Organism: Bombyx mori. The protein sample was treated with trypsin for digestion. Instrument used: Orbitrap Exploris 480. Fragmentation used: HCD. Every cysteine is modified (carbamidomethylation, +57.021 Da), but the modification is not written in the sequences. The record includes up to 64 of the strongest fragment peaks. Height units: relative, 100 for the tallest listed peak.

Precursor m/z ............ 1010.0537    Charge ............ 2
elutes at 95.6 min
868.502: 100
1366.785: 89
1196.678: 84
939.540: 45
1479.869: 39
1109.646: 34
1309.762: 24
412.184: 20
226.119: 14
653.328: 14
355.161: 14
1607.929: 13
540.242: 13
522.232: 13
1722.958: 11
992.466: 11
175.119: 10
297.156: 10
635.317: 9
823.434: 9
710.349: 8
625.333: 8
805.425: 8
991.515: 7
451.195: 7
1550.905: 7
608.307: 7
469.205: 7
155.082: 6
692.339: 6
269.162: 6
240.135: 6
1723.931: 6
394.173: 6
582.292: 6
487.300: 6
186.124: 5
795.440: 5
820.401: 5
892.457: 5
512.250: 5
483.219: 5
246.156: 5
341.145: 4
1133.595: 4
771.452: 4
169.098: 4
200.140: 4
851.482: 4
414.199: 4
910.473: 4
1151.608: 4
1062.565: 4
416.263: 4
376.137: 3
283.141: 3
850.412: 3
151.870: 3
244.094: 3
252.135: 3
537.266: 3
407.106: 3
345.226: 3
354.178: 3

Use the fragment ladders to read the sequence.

A precursor at m/z 1010.0537 with charge 2+ means a neutral mass of 2018.093 Da.

We read the y series from the C-terminus, starting from water plus a proton (19.018):
y1 175.119: +156.101 = R
y2 246.156: +71.037 = A
y3 345.226: +99.070 = V
y4 416.263: +71.037 = A
y5 487.300: +71.037 = A
y 771.452: +284.152 = a gap (could be Q + R, in either order)
y 868.502: +97.050 = P
y 939.540: +71.038 = A
y 1109.646: +170.106 = a gap (could be A + V, or G + L/I, in either order)
y 1196.678: +87.032 = S
y 1309.762: +113.084 = L/I
y 1366.785: +57.023 = G
y 1479.869: +113.084 = L/I
y 1550.905: +71.036 = A
y 1607.929: +57.024 = G
y 1722.958: +115.029 = D
MH+ minus the last y ion: 296.14 = a gap (residues unknown)

b ions: N-terminus first, starting mass one proton (1.007):
b2 155.082: +154.075 = a gap (could be G + P, in either order)
b3 226.119: +71.037 = A
b4 297.156: +71.037 = A
b5 412.184: +115.028 = D
b6 469.205: +57.021 = G
b7 540.242: +71.037 = A
b8 653.328: +113.086 = L/I
b9 710.349: +57.021 = G
b10 823.434: +113.085 = L/I
b11 910.473: +87.039 = S
b 1151.608: +241.135 = a gap (could be L/I + Q, in either order)

Together the steps give [gap 154.075]AADGALGLS[gap 170.106]AP[gap 284.152]AAVAR, with each open stretch written as its mass. L stands for leucine or isoleucine, which have the same mass.

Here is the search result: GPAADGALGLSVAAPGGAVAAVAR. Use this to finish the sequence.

- GP: calculated 154.074, observed 154.075
- VA: calculated 170.106, observed 170.106
- GGAV: calculated 284.148, observed 284.152
Peptide mass: 2018.091 Da (calculated).

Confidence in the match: near certain
Explained peaks: y1 (175.12), y2 (246.16), y3 (345.23), y4 (416.26), y5 (487.30), y9 (771.45), y10 (868.50), y11 (939.54), y13 (1109.65), y14 (1196.68), y15 (1309.76), y16 (1366.79), y17 (1479.87), y18 (1550.91), y19 (1607.93), y20 (1722.96), b2 (155.08), b3 (226.12), b4 (297.16), b5 (412.18), b6 (469.21), b7 (540.24), b8 (653.33), b9 (710.35), b10 (823.43), b11 (910.47), b14 (1151.61), y10-NH3 (851.48), b5-H2O (394.17), b6-H2O (451.20), b7-H2O (522.23), b8-H2O (635.32), b9-H2O (692.34), b10-H2O (805.43), b11-H2O (892.46), b12-H2O (991.52), b13-H2O (1062.57), b14-H2O (1133.60), a4 (269.16), a7 (512.25), a8 (625.33), a10 (795.44), internal-PA (169.10), internal-PAA (240.14), internal-ADG (244.09), internal-APGG (283.14), internal-PAAD (355.16), internal-PAADGA (483.22)